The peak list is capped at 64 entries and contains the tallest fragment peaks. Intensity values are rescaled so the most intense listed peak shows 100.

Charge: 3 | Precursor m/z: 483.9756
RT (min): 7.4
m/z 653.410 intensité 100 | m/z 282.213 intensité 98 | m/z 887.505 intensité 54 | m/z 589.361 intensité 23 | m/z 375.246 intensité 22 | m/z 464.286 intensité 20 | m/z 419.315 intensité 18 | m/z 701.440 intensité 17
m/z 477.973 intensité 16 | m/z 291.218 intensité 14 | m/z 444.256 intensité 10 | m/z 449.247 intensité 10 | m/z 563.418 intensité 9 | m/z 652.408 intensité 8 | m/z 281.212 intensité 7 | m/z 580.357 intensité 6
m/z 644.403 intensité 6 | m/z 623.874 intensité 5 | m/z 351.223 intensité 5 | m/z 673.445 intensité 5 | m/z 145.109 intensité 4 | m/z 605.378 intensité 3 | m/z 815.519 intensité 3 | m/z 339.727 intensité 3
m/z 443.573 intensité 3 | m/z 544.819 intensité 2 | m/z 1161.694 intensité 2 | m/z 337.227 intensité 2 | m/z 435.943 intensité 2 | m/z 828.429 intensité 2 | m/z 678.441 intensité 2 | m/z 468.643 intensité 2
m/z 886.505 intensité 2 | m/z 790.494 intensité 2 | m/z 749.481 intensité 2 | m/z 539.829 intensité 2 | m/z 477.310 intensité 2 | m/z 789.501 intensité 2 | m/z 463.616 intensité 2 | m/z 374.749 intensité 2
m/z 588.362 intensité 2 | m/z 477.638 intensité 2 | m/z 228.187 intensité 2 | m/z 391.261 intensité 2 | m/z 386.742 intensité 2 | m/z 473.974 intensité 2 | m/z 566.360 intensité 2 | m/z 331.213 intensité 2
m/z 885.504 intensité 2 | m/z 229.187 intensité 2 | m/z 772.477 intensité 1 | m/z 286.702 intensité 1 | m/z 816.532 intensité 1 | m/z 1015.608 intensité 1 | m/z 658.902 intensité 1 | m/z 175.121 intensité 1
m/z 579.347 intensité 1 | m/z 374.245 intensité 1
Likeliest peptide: [+144.1021]-FK[+144.1021]AHDK[+144.1021]K[+144.1021]
Confidence in the match: 0.80
Alternative assignments: [+144.1021]-FK[+144.1021]HADK[+144.1021]K[+144.1021] (0.15)
Precursor neutral mass: 1448.905 Da
What each peak is for the leading candidate: 282.213 is y(2)++; 887.505 is b(5); 477.973 is precursor-H2O+++; 291.218 is y(1); 444.256 is b(5)++; 563.418 is y(2); 580.357 is b(6)++; 145.109 is tag ion; 339.727 is y(3)++; 678.441 is y(3); 386.742 is b(4)++; 331.213 is y(3)-NH3++; 772.477 is b(4)

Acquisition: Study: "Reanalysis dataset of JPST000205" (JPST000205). Sample organism: Homo sapiens. The sample: strain: HCT116; material: cells; health: colorectal cancer; itraq mix: metastatic clone (116, 117) vs non-metastatic parent clone (114, 115). Proteins were digested with trypsin. The mass spectrometer was LTQ Orbitrap Velos.